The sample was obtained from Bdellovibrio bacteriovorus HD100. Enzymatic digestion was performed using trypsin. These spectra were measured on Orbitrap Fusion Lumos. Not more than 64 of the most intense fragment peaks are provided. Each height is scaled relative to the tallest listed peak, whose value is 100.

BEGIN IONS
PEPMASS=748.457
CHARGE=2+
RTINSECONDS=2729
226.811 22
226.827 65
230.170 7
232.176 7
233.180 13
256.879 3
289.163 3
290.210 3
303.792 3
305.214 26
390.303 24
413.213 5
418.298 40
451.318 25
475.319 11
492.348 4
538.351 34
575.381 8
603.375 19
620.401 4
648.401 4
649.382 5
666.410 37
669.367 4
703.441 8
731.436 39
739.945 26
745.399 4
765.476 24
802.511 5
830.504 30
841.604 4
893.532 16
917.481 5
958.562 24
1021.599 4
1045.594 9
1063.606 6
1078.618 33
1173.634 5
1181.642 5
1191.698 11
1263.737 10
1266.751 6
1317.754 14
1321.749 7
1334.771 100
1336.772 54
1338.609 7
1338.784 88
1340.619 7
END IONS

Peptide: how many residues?
Its length is 8 residues.

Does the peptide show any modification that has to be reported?
Yes. Modification(s): a TMTpro tag on the N-terminus and a TMTpro tag on K8.

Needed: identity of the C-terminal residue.
Lysine, written K.

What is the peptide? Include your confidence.
[+304.2071]-IGQQVQSK[+304.2071], secure

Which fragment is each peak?
y1 (451.318), y2 (538.351), y3 (666.410), y4 (765.476), y5 (893.532), y6 (1021.599), y7 (1078.618), b1 (418.298), b2 (475.319), b3 (603.375), b4 (731.436), b5 (830.504), b6 (958.562), b7 (1045.594), y3-18 (648.401), y3-17 (649.382), a1 (390.303), a3 (575.381), a4 (703.441), a5 (802.511), prec-17^2+ (739.945), internal GQQV (413.213), intact tag (305.214)

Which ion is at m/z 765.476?
The signal at m/z 765.476 is annotated y4: the last 4 residues (VQSK), charge 1+.

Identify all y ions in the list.
y1, y2, y3, y4, y5, y6 and y7.

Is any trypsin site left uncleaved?
Count: 0.

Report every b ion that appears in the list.
b1, b2, b3, b4, b5, b6 and b7.